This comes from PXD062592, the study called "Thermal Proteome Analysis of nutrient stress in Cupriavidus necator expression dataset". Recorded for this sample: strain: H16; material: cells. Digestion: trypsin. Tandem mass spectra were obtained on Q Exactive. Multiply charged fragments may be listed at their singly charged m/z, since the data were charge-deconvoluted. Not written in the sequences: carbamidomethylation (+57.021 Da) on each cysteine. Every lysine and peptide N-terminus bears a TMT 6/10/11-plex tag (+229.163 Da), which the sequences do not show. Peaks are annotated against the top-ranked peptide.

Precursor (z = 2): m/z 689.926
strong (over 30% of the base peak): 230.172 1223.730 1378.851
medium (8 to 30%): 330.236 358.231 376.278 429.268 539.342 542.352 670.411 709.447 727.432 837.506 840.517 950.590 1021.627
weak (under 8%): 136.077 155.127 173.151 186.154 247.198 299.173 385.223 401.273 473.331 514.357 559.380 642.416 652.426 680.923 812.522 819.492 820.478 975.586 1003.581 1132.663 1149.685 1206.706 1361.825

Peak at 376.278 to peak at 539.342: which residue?
Gap of 163.064 observed, consistent with residue mass 163.063 for tyrosine (Y).

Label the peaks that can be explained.
y_1 376.28
y_2 539.34
y_3 652.43
y_4 709.45
y_5 837.51
y_6 950.59
y_7 1021.63
b_1 358.23
b_2 429.27
b_3 542.35
b_4 670.41
b_5 727.43
b_6 840.52
b_7 1003.58
y_5-NH3 820.48
a_1 330.24
a_2 401.27
a_3 514.36
a_4 642.42
a_6 812.52
a_7 975.59
prec-H2O²⁺ 680.92
prec 1378.85
internal LQG 299.17
Imm-Y 136.08
cleaved tag 230.17

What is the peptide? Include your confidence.
#1 QALQGLYK - 99%

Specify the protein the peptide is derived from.
Succinate--CoA ligase [ADP-forming] subunit beta (sucC, Q0KE75), residues 179 to 186.